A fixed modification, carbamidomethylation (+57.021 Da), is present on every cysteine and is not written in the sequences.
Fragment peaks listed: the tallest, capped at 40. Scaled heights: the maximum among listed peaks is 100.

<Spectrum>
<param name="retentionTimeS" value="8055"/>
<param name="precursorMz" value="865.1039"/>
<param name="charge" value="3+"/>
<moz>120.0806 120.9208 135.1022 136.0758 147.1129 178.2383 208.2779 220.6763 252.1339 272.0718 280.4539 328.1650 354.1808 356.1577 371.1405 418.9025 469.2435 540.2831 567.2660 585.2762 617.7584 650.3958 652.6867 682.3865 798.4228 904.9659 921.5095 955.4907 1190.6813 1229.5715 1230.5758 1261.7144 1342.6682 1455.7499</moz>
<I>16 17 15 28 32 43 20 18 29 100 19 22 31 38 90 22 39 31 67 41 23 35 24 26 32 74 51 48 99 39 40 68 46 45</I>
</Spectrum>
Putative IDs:
* [-17.0265]-QCVITVTPAGQILSDTQHQESLGK	0.90
Molecular formula: C110H181N31O39S; Error: +1.7 ppm; Intensity explained: 44%; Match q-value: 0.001; Taxon: Caenorhabditis elegans; Observed mass: 2592.290 Da
Explained peaks: y(1) +K = 147.1129, y(7) = 798.4228, y(12) = 1342.6682, y(13) +I = 1455.7499, y(17)++ = 904.9659, y(18)++ +T = 955.4907, b(2) +[-17.0265]-QC = 272.0718, b(3) +V = 371.1405, b(5) +IT = 585.2762, b(5)-H2O = 567.2660, internal PAGQ = 354.1808

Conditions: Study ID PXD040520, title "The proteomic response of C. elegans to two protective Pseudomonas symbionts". This sample is of Caenorhabditis elegans origin. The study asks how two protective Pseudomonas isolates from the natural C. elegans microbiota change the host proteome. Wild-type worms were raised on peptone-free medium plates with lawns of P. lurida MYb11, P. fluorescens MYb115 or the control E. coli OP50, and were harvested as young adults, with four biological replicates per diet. The sample: material: whole body; genotype: wild type; treatment: Pseudomonas lurida MYb11; time: 12 h post L4 (young adult); medium: peptone-free medium plates. The protease used was trypsin. MS/MS on Orbitrap Fusion Lumos, fragmentation by HCD.